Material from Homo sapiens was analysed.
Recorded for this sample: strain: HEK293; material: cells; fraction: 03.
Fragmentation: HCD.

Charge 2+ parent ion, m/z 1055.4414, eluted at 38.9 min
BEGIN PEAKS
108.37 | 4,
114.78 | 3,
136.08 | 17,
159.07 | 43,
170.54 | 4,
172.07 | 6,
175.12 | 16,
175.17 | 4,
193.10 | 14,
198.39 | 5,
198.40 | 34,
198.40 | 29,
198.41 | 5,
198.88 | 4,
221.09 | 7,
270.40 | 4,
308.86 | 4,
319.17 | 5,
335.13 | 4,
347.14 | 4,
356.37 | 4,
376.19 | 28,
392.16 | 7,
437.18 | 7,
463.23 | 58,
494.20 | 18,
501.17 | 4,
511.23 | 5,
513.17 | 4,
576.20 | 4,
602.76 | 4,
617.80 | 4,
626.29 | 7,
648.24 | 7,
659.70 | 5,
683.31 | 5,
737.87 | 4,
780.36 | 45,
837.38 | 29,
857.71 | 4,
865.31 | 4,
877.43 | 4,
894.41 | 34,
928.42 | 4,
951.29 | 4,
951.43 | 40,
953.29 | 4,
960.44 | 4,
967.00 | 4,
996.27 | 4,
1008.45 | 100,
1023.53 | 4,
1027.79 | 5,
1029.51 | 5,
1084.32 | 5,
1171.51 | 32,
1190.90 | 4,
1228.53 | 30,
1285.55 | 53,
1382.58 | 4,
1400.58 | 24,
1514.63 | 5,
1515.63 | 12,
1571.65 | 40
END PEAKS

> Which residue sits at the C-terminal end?
Arginine, written R.

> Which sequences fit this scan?
GYNGFGNDGGYGGGGPGYSGGSR (confident, 99%)

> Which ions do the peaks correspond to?
y1: 175.12
y3: 319.17
y4: 376.19
y5: 463.23
y6: 626.29
y7: 683.31
y8: 780.36
y9: 837.38
y10: 894.41
y11: 951.43
y12: 1008.45
y13: 1171.51
y14: 1228.53
y15: 1285.55
y16: 1400.58
y17: 1514.63
y18: 1571.65
b2: 221.09
b3: 335.13
b4: 392.16
y16-18: 1382.58
b9-17: 865.31
a2: 193.10
internal NG: 172.07
immonium Y: 136.08